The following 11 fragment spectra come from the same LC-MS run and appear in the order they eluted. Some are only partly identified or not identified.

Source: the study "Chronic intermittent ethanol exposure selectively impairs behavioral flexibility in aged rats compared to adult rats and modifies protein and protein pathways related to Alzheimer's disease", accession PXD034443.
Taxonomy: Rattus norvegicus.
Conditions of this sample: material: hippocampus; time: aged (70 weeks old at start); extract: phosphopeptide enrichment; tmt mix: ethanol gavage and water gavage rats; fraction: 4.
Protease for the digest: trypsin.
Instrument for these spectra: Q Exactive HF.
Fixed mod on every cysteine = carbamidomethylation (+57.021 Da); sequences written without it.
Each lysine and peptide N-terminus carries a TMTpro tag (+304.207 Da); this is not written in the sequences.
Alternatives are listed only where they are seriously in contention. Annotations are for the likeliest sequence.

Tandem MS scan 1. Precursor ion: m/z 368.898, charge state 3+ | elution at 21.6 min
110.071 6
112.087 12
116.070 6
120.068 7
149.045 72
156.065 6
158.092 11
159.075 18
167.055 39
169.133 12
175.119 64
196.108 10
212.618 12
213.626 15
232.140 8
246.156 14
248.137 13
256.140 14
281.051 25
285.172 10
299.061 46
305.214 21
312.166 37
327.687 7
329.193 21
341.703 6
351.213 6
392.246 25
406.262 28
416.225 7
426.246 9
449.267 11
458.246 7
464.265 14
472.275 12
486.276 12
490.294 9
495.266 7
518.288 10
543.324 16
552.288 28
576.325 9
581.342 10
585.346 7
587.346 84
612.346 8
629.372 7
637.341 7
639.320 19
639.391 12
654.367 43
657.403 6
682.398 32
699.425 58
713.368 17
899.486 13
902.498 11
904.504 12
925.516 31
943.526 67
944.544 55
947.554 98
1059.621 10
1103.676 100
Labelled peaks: 175.119 y1 +R, 246.156 y2 +A, 699.425 y6, 406.262 b1 +T, 158.092 y1-NH3, 585.346 y5-NH3, 682.398 y6-NH3, 341.703 y6-NH3++, 112.087 imm. R-NH3, 305.214 intact tag
Best hit: TPSIRAR (50%)

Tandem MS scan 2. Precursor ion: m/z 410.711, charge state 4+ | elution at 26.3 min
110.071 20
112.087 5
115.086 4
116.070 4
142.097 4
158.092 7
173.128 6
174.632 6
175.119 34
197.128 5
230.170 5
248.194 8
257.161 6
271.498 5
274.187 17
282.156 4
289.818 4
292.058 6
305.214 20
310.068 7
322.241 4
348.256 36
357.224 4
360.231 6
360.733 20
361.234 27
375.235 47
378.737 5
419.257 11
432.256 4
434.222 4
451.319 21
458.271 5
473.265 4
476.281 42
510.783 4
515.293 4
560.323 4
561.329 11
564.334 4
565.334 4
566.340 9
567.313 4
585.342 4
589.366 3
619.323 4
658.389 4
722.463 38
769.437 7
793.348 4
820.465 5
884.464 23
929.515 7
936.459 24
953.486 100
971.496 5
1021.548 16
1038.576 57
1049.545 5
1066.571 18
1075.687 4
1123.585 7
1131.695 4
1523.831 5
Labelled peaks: 175.119 y1 +R, 274.187 y2 +V, 375.235 y3 +T, 589.366 y5 +IT, 419.257 b1 +N, 476.281 b2 +G, 769.437 b4 +HR, 884.464 b5 +D, 158.092 y1-NH3, 257.161 y2-NH3, 357.224 y3-H2O, 658.389 y6-H3PO4, 929.515 y8-H3PO4, 458.271 b2-H2O, 434.222 b5-NH3++, 953.486 b6-H3PO4, 1066.571 b7-H3PO4, 585.342 a3, 110.071 imm. H, 112.087 imm. R-NH3, 305.214 intact tag
Best hit: NGHRDS[Phospho]ITTVR (90%); alternatively NGHRDSIT[Phospho]TVR (5%)
The doubt is over which residue is modified.
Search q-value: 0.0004

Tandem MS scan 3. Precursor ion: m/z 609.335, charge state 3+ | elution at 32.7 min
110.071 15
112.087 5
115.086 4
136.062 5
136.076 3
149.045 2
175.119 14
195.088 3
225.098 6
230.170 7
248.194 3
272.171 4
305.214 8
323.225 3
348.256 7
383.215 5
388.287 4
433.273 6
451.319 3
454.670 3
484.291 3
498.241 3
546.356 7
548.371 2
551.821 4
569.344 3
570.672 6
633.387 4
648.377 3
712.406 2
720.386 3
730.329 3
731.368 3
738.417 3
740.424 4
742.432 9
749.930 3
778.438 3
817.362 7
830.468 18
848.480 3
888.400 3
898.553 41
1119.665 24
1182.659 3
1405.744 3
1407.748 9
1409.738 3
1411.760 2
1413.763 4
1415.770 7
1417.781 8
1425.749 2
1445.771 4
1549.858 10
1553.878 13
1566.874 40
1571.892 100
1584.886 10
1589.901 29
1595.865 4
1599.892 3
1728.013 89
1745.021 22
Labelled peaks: 175.119 y1 +R, 898.553 y5, 433.273 b1 +Q, 546.356 b2 +L, 633.387 b3 +S, 484.291 y6-H3PO4++, 1182.659 y8-H3PO4, 648.377 y9-H3PO4++, 830.468 b5-H3PO4, 110.071 imm. H, 112.087 imm. R-NH3, 305.214 intact tag
Best hit: QLSQS[Phospho]PGHKR (90%)
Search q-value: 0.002

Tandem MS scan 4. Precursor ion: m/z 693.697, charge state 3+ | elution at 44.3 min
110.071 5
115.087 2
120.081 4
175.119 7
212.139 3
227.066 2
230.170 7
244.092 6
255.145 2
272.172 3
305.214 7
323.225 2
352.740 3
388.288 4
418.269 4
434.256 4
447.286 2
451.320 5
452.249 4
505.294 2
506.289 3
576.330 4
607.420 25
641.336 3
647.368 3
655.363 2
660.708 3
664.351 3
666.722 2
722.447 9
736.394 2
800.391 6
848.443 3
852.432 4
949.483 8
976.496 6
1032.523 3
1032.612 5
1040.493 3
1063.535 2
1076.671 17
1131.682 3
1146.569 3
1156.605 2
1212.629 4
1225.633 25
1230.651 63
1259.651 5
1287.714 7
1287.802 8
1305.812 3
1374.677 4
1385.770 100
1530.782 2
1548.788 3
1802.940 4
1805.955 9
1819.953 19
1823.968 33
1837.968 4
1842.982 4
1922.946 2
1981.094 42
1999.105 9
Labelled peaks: no ion series assigned
Best hit: no confident match

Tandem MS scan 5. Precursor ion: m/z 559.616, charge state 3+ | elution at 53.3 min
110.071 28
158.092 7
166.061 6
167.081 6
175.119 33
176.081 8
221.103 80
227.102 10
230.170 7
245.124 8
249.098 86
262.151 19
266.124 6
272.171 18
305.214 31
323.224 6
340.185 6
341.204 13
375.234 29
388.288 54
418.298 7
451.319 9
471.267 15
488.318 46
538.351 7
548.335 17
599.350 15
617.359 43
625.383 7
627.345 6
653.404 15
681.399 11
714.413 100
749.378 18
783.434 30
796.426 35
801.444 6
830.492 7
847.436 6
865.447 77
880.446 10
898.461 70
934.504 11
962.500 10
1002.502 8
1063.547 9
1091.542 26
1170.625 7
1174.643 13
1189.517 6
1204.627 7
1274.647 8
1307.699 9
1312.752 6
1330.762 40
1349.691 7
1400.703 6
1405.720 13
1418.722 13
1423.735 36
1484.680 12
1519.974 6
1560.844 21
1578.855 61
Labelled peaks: 175.119 y1 +R, 262.151 y2 +S, 375.234 y3 +I, 488.318 y4 +I, 617.359 y5 +E, 1189.517 b7, 158.092 y1-NH3, 245.124 y2-NH3, 599.350 y5-H2O, 962.500 b6-H3PO4, 1091.542 b7-H3PO4, 1204.627 b8-H3PO4, 305.214 intact tag
Best hit: NNS[Phospho]FVNEIISR (95%)
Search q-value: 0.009

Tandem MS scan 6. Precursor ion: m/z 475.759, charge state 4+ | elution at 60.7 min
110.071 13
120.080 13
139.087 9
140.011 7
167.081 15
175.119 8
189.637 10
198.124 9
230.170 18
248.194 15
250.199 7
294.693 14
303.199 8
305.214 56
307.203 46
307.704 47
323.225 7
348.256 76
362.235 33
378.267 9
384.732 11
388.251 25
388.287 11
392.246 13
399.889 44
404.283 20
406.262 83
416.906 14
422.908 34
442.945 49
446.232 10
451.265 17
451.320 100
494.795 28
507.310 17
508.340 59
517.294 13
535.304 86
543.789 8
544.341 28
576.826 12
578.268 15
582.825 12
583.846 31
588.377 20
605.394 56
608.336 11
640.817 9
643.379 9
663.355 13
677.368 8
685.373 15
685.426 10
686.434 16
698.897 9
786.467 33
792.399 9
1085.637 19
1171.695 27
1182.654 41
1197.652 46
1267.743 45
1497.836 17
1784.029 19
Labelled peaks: no ion series assigned
Best hit: unknown

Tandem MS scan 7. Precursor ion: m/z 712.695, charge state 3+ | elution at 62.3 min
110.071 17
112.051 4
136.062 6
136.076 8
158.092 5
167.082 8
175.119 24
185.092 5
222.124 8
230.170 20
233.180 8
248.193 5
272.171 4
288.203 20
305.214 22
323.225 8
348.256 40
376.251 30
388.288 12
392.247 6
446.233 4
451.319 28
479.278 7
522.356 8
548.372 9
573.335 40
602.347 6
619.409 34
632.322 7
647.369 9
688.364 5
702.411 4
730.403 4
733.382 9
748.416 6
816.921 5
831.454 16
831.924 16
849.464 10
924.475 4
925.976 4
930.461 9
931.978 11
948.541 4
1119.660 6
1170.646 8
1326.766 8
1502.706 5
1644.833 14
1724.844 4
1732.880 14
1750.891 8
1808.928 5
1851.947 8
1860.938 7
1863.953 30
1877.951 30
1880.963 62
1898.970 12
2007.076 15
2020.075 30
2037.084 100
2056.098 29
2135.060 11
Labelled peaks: 175.119 y1 +R, 288.203 y2 +L, 573.335 y5 +GVE, 688.364 y6 +D, 376.251 b1 +A, 602.347 b3 +PE, 158.092 y1-NH3, 831.924 y12-H3PO4++, 733.382 b8-H3PO4++, 1750.891 b11-H3PO4, 348.256 a1, 305.214 intact tag
Best hit: APECS[Phospho]SKDGVELR (60%); alternatively APECSS[Phospho]KDGVELR (25%)
The doubt is over which residue is modified.

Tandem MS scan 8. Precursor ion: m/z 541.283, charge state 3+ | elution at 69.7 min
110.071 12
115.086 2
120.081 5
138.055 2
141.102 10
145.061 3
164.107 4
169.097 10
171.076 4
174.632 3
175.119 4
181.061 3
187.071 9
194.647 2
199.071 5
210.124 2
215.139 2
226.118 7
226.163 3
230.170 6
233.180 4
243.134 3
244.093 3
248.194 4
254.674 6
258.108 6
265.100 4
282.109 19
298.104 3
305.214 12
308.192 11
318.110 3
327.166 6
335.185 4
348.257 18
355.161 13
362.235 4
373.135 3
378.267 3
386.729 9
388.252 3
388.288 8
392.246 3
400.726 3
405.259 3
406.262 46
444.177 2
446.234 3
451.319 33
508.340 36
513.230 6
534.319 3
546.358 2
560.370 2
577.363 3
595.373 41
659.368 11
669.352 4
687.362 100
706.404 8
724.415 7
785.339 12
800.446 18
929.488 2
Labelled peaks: 451.319 y1 +K, 226.163 y1++, 508.340 y2 +G, 254.674 y2++, 595.373 y3 +S, 724.415 y4 +E, 406.262 b1 +T, 785.339 b4 +PS[Phospho]D, 577.363 y3-H2O, 706.404 y4-H2O, 687.362 b4-H3PO4, 800.446 b5-H3PO4, 929.488 b6-H3PO4, 378.267 a1, 145.061 internal SG, 215.139 internal LE-CO, 243.134 internal LE, 305.214 intact tag
Best hit: TPS[Phospho]DLESGK (95%)
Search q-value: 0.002

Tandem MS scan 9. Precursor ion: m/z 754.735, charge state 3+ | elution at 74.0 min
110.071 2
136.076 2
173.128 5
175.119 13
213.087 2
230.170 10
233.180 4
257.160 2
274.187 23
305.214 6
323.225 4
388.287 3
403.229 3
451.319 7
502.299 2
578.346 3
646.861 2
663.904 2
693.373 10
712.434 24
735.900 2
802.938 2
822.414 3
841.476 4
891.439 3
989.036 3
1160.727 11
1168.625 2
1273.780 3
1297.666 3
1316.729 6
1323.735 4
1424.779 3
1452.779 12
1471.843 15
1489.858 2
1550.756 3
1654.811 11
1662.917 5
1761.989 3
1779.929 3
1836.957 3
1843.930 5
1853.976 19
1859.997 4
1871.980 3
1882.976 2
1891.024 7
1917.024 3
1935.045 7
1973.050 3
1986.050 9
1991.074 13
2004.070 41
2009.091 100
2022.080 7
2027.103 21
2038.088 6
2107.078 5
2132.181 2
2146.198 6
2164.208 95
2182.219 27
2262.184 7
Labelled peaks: no ion series assigned
Best hit: unidentified

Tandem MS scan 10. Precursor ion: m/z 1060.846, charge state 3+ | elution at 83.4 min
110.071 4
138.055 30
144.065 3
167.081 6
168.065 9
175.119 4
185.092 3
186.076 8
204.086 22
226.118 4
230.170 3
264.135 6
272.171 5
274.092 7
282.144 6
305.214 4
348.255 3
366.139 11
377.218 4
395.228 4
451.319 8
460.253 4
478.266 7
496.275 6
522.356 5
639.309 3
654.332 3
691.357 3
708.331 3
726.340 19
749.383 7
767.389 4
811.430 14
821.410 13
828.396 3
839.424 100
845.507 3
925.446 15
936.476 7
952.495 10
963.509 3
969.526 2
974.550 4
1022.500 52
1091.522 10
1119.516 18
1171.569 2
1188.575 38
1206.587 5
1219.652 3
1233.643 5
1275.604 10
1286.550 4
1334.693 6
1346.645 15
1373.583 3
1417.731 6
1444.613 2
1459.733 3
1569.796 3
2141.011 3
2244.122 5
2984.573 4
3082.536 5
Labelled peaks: 175.119 y1 +R, 272.171 y2 +P, 460.253 y4 +ST, 654.332 y6 +GH, 828.396 y8 +SS, 925.446 y9 +P, 1022.500 y10 +P, 1286.550 y12 +PS[Phospho], 1373.583 y13 +S, 1444.613 y14 +A, 639.309 b3 +SSC, 726.340 b4 +S, 839.424 b5 +L, 936.476 b6 +P, 1233.643 b9 +PSL, 1334.693 b10 +T, 1091.522 y11-H3PO4, 1188.575 y12-H3PO4, 1275.604 y13-H3PO4, 1346.645 y14-H3PO4, 1459.733 y15-H3PO4, 2244.122 y23-H3PO4, 708.331 b4-H2O, 821.410 b5-H2O, 1417.731 b11-H2O, 2141.011 b18-H2O, 811.430 a5, 167.081 internal PS-H2O, 185.092 internal PS, 264.135 internal PPS-H2O, 282.144 internal PPS, 395.228 internal SLPP, 496.275 internal PPSLT, 110.071 imm. H, 305.214 intact tag
Best hit: SSCSLPPSLTTSTLASPS[Phospho]PPSSGHSTPR (98%)
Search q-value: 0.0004

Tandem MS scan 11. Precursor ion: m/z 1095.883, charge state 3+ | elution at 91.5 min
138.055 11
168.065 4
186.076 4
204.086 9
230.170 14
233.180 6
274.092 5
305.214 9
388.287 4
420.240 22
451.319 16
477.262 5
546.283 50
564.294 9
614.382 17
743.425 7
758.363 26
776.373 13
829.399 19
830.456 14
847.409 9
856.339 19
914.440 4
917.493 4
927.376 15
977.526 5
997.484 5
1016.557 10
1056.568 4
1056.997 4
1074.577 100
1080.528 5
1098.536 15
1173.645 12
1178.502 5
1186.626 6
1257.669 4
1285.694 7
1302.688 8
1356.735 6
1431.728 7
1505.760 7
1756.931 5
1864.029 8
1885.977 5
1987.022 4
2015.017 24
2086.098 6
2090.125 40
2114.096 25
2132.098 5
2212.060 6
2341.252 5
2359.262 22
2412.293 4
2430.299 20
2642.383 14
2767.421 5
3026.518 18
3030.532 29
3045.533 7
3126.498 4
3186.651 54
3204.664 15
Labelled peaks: 451.319 y1 +K, 614.382 y2 +Y, 743.425 y3 +E, 830.456 y4 +S, 977.526 y5 +F, 1074.577 y6 +P, 1173.645 y7 +V, 1302.688 y8 +E, 1431.728 y9 +E, 1864.029 y10 +K, 2090.125 y12 +PE, 2359.262 y15 +PAT, 2430.299 y16 +A, 2642.383 y18 +PD, 420.240 b1 +D, 477.262 b2 +G, 856.339 b5 +S[Phospho]PD, 927.376 b6 +A, 1056.997 b14++, 2212.060 b15 +V, 1056.568 y6-H2O, 2341.252 y15-H2O, 2412.293 y16-H2O, 546.283 b3-H3PO4, 758.363 b5-H3PO4, 829.399 b6-H3PO4, 997.484 b8-H3PO4, 1098.536 b9-H3PO4, 1178.502 b9-H2O, 1756.931 b12-H3PO4, 1885.977 b13-H3PO4, 2015.017 b14-H3PO4, 2114.096 b15-H3PO4, 917.493 internal PEKEE, 1016.557 internal PEKEEV, 305.214 intact tag
Best hit: DGS[Phospho]PDAPATPEKEEVPFSEYK (99%)
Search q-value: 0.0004